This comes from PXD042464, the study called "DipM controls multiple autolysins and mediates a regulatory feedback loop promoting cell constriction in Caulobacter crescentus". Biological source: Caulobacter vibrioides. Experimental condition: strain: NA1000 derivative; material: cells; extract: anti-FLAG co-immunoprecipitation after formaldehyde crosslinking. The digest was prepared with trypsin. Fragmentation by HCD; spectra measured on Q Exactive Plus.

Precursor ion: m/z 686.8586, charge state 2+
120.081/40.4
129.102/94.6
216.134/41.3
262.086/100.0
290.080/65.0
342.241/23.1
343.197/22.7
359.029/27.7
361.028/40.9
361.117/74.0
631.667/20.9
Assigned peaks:
internal-SK: 216.134
a2: 262.086
b2: 290.080
y3: 342.241
internal-AALS: 343.197
b3: 361.117
Leading candidate: C(cam)EAEAAALSKPLL
Estimated confidence: 0.90
Lower-ranked matches: none
Mods: carbamidomethylation on C1
Molecular formula: C59H101N15O20S
Matched intensity: 59%
Cleavages seen: 3 of 12
From protein: Acid phosphatase (CCNA_00363, A0A0H3C548)
Position in protein: 246-258
Organism: Caulobacter vibrioides
Precursor neutral mass: 1371.703 Da
Order taken from the database: C1-E2, E4-K10, P11-L13